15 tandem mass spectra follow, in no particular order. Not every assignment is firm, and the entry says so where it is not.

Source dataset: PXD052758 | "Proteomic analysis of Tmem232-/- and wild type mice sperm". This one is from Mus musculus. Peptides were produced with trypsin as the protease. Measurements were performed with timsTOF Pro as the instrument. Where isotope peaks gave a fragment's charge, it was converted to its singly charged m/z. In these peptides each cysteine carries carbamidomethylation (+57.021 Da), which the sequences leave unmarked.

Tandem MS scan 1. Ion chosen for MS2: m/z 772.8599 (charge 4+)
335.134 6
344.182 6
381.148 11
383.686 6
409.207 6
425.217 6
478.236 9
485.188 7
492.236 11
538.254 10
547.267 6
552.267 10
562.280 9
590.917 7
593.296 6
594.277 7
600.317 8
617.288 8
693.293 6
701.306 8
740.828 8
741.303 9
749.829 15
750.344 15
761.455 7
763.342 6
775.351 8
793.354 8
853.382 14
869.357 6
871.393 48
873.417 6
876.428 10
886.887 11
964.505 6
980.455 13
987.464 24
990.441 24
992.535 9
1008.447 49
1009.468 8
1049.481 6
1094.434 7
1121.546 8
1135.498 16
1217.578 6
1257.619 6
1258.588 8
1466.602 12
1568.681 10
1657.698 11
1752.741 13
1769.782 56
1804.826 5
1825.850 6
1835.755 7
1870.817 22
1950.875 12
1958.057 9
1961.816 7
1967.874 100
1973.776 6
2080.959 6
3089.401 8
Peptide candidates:
1. EGGHIVYDHLPTPSSPHESENEECVRI: fairly high
Calculated monoisotopic mass: 3087.3992 Da; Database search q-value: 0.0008
Assigned peaks: {"1967.874": "y17", "1769.782": "y15", "1008.447": "b9", "871.393": "b8", "990.441": "b9-18", "1870.817": "y16", "1135.498": "y9", "749.829": "y12^2", "853.382": "b8-18", "1752.741": "y15-17", "980.455": "a9", "1950.875": "y17-17", "381.148": "b4", "1568.681": "y13-17", "552.267": "b10-18^2", "1121.546": "b10", "793.354": "y13^2", "701.306": "y11^2", "740.828": "y12-18^2", "2080.959": "y18", "593.296": "b6"}

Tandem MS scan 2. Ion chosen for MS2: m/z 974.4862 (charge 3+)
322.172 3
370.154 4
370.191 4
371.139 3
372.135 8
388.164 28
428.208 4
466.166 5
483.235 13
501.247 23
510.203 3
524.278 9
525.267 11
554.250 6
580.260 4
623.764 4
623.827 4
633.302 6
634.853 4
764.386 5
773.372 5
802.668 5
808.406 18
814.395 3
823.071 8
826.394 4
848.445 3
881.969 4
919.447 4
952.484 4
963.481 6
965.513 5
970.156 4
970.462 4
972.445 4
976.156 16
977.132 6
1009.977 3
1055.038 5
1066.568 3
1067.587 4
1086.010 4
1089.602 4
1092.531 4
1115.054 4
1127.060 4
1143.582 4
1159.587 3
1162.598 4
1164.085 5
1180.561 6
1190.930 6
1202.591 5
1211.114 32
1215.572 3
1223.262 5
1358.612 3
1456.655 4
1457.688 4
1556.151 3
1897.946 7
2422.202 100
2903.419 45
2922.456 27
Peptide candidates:
1. QMQLPPTLDPAAMTCSLTPSGHLWLR: fairly high
Calculated monoisotopic mass: 2920.4398 Da; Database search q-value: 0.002
Assigned peaks: {"1211.114": "y22^2", "388.164": "b3", "501.247": "b4", "483.235": "b4-18", "1897.946": "y17", "1202.591": "y22-17^2", "965.513": "y8", "764.386": "y13^2", "1162.598": "y21^2", "370.154": "b3-18", "371.139": "b3-17", "1066.568": "y9", "1215.572": "b23-18^2"}

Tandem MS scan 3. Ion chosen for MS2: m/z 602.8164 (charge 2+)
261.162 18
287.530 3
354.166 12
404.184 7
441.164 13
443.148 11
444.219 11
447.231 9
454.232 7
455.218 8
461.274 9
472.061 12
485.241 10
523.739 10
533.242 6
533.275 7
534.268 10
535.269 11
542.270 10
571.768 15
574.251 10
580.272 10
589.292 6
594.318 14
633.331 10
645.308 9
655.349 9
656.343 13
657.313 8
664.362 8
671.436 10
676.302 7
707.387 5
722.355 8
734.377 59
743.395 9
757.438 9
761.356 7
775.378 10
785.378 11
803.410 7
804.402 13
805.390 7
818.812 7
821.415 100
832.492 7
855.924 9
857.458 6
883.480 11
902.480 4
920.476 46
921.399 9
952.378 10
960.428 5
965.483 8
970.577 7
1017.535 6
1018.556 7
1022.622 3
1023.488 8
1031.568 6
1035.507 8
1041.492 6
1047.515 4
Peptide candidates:
1. GLNVSSLSWNK: high
Calculated monoisotopic mass: 1203.6248 Da; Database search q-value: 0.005
Assigned peaks: {"821.415": "y7", "734.377": "y6", "920.476": "y8", "534.268": "y4", "447.231": "y3", "1041.492": "b10-17"}

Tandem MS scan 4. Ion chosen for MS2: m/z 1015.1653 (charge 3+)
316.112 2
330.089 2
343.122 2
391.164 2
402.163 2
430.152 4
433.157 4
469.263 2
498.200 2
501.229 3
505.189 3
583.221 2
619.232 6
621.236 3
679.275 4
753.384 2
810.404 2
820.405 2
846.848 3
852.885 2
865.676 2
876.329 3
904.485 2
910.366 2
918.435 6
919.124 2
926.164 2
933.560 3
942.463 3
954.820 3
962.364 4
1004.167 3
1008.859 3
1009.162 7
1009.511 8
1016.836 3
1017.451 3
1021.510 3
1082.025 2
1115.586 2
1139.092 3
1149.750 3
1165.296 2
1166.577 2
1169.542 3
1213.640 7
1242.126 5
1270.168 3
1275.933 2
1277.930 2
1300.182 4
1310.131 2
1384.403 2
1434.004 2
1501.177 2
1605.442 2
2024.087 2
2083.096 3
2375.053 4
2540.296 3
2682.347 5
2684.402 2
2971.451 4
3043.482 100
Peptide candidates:
1. ADSSSGGGPVFSSTGILEQGLSPGDSSPPKPK: low
Assigned peaks: {"3043.482": "p", "1009.511": "p-17^3", "1009.162": "p-18^3", "619.232": "b8", "430.152": "b5-18", "1270.168": "y26^2", "505.189": "b6", "343.122": "b4-18", "810.404": "y16-17^2", "753.384": "y15-18^2"}

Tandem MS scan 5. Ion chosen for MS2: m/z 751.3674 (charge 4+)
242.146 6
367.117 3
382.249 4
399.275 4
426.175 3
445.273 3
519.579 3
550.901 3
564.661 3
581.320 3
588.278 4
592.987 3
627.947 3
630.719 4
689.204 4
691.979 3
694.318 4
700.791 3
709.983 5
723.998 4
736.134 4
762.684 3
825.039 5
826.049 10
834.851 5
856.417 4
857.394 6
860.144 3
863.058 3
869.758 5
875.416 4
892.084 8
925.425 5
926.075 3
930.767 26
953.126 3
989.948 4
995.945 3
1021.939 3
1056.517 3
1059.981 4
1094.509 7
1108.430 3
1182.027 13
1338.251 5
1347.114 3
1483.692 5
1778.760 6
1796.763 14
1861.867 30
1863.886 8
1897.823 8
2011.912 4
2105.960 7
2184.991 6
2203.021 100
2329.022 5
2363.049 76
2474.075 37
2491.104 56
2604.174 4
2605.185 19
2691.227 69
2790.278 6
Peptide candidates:
1. VIVSLQCPQDLGSRPSSCRPSHSCFK: fairly high
Calculated monoisotopic mass: 3001.4321 Da; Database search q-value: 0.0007
Assigned peaks: {"2203.021": "y19", "2363.049": "y20", "2691.227": "y23", "2491.104": "y21", "2474.075": "y21-17", "930.767": "y24^3", "1182.027": "y20^2", "2105.960": "y18", "2790.278": "y24", "2184.991": "y19-18", "2604.174": "y22"}

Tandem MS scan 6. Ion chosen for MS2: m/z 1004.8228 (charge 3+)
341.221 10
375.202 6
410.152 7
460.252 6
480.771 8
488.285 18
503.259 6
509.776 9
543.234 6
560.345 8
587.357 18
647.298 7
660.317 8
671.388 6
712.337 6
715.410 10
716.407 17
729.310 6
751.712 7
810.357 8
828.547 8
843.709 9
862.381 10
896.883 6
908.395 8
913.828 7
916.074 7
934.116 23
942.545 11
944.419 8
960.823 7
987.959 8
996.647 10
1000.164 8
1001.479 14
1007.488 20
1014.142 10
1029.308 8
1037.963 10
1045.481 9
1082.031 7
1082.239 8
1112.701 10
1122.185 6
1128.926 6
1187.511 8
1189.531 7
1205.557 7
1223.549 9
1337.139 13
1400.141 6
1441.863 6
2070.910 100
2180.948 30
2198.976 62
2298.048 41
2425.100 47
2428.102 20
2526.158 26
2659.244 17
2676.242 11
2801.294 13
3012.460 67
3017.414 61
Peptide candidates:
1. LVQFVQVQPSYANTTYQHNFCQPSR: fairly high
Calculated monoisotopic mass: 3011.4348 Da; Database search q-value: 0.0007
Assigned peaks: {"2070.910": "y17", "3012.460": "p", "2198.976": "y18", "2298.048": "y19", "2180.948": "y18-18", "2526.158": "b21", "587.357": "b5", "488.285": "b4", "942.545": "b8", "341.221": "b3", "715.410": "b6", "862.381": "y14^2", "1045.481": "y8", "908.395": "y7", "647.298": "y5", "375.202": "VQF internal", "543.234": "YQHN internal"}

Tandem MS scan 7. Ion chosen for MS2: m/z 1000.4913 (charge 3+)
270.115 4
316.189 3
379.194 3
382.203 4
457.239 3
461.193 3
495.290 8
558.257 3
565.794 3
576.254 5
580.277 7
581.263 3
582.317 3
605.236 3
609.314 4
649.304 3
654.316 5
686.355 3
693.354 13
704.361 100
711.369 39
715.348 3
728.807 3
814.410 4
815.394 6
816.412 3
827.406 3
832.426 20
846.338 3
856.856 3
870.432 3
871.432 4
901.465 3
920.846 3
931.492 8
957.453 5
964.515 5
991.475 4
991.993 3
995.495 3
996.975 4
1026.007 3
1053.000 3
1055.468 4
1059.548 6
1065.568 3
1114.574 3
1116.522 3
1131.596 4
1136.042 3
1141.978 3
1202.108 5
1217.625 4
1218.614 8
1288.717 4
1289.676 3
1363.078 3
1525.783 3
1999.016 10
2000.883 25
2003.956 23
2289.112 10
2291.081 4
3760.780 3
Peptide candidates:
1. ESPGQVLPLSGESTAEEASAQVQPPSFEK: fairly high
Calculated monoisotopic mass: 2998.4407 Da; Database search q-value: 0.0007
Assigned peaks: {"704.361": "y6", "711.369": "b7", "832.426": "y7", "693.354": "b7-18", "2289.112": "y22", "931.492": "y8", "580.277": "b6-18", "815.394": "y7-17", "1059.548": "y9", "814.410": "y7-18", "609.314": "y11^2", "1217.625": "y11", "1136.042": "y22-18^2", "581.263": "b6-17", "686.355": "y6-18", "1065.568": "b11", "457.239": "y8-18^2", "558.257": "PPSFE internal", "565.794": "y10^2"}

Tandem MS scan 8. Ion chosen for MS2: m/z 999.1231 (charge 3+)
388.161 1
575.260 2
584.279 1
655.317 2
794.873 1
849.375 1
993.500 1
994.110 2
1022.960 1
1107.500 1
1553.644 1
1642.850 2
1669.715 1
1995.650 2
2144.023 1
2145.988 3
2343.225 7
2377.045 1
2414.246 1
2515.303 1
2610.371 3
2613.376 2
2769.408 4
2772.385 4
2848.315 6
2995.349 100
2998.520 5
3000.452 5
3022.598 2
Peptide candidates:
1. FPGLCNYVFSSHCGATYEDFNIQLR: low
Assigned peaks: {"2848.315": "y24", "575.260": "b5", "1022.960": "y17^2", "2144.023": "y18", "849.375": "b15^2"}

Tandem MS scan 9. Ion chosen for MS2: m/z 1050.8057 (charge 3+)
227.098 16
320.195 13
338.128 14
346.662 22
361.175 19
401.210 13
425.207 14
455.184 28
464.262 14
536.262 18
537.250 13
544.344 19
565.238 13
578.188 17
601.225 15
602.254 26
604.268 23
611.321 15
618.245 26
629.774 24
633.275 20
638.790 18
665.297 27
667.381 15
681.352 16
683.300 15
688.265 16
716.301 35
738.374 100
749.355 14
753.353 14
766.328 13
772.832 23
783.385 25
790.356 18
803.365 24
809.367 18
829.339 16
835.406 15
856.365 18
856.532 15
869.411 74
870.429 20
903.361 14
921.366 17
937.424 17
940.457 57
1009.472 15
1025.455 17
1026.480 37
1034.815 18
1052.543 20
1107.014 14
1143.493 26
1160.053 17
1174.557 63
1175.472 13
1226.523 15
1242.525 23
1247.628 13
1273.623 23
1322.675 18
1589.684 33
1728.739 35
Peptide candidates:
1. NNPEYSSFFGVMGASSAMVFSAMGAAYGTAK: fairly high
Calculated monoisotopic mass: 3149.3933 Da; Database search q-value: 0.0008
Assigned peaks: {"738.374": "y8", "869.411": "y9", "1174.557": "y12", "940.457": "y10", "1728.739": "b17-18", "455.184": "b4", "618.245": "b5", "1143.493": "b10", "1242.525": "b11", "1273.623": "y13", "361.175": "y8-17^2", "921.366": "b8-18", "681.352": "y7", "688.265": "b6-17", "1009.472": "y11-18", "601.225": "b5-17"}

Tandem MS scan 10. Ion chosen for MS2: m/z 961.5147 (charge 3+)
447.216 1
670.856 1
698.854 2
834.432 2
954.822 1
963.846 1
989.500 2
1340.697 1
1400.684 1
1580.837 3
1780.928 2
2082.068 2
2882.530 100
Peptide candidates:
1. SRPHENVVVSPHGIASILGMLQLGADGK: fairly high
Calculated monoisotopic mass: 2881.5232 Da; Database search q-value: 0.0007
Assigned peaks: {"1580.837": "b15", "2082.068": "b20", "989.500": "y10", "1780.928": "b17", "698.854": "b13^2", "834.432": "b16^2", "447.216": "y5"}

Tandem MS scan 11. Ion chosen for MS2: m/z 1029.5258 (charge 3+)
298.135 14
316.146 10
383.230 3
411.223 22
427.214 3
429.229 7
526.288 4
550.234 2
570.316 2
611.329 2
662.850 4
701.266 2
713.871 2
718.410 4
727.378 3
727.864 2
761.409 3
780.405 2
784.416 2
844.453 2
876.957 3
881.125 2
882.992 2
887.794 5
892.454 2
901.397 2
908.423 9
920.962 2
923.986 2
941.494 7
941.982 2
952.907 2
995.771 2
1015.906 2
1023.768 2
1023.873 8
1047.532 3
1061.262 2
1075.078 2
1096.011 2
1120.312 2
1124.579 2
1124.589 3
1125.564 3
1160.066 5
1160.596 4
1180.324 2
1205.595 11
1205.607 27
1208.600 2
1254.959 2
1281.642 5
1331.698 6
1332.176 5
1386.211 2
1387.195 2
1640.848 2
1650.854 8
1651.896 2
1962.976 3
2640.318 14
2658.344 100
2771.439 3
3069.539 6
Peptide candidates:
1. DVTLPLEAERPLVTDMTPSLETEMTLGK: fairly high
Calculated monoisotopic mass: 3085.5563 Da; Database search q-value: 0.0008
Assigned peaks: {"2658.344": "y24", "1205.607": "y11", "411.223": "b4-18", "2640.318": "y24-18", "298.135": "b3-18", "316.146": "b3", "908.423": "y8", "429.229": "b4", "941.494": "b17^2", "1160.066": "y21^2", "526.288": "b5", "2771.439": "y25", "1124.589": "b10", "1962.976": "y18", "1124.579": "y20^2", "611.329": "b11^2", "1386.211": "y25^2"}

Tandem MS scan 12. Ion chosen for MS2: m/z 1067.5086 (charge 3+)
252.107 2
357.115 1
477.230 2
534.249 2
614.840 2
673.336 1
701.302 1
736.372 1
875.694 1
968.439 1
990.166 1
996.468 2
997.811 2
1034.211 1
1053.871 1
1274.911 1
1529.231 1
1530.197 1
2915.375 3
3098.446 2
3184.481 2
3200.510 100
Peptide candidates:
1. NVAHNSLMAMAEETGEHLYWGLVLGSQDK: low
Assigned peaks: {"3200.510": "p", "477.230": "y4", "534.249": "y5", "996.468": "y27^3", "968.439": "b18^2", "736.372": "b7"}

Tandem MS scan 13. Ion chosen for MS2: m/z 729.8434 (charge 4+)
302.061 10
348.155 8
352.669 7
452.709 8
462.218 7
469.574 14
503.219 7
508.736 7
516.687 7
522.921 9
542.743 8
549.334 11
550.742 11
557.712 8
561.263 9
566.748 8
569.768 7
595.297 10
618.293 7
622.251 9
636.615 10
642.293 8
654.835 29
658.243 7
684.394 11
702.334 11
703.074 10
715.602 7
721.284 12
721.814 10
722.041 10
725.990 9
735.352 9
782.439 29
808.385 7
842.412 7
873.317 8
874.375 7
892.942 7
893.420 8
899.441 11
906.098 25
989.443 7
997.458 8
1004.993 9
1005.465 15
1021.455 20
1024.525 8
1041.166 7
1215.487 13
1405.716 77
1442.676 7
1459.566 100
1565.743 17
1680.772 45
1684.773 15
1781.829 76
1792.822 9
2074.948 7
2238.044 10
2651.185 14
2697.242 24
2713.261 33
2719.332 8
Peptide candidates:
1. TTCTKSQTNLTDCPFHDQPHLMRK: fairly high
Calculated monoisotopic mass: 2915.3477 Da; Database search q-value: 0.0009
Assigned peaks: {"1405.716": "y11", "1781.829": "y14", "1680.772": "y13", "654.835": "y10^2", "2697.242": "y22-17", "1565.743": "y12", "684.394": "y5", "2238.044": "y18", "1004.993": "y16^2", "1024.525": "y8", "503.219": "b9-17^2"}

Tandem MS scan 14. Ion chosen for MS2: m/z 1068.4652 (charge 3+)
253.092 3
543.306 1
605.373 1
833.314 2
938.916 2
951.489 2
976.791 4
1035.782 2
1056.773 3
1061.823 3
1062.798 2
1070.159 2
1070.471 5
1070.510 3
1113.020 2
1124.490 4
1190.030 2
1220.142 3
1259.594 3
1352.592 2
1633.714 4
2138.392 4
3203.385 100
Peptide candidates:
1. KYCEHDFQMLFAPCCHQCGEFIIGR: low
Assigned peaks: {"3203.385": "p", "1633.714": "y13", "1062.798": "p-17^3", "1352.592": "b10", "833.314": "b6", "951.489": "y8", "605.373": "y5"}

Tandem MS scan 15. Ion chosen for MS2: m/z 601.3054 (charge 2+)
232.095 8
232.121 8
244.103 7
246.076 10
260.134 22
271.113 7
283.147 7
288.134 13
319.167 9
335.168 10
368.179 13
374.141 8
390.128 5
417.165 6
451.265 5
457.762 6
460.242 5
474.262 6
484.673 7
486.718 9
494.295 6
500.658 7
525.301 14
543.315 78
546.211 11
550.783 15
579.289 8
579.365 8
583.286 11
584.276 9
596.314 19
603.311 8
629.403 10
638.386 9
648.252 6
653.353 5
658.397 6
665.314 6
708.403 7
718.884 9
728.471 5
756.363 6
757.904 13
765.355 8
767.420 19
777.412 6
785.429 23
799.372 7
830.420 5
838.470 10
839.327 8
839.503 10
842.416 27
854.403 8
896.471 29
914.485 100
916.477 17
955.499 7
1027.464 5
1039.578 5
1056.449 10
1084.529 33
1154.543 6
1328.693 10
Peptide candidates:
1. TWEEIPALDK: high
Calculated monoisotopic mass: 1200.6027 Da; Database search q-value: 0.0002
Assigned peaks: {"914.485": "y8", "543.315": "y5", "896.471": "y8-18", "785.429": "y7", "767.420": "y7-18", "550.783": "y9^2", "525.301": "y5-18", "288.134": "b2", "546.211": "b4", "638.386": "y6-18", "756.363": "b6"}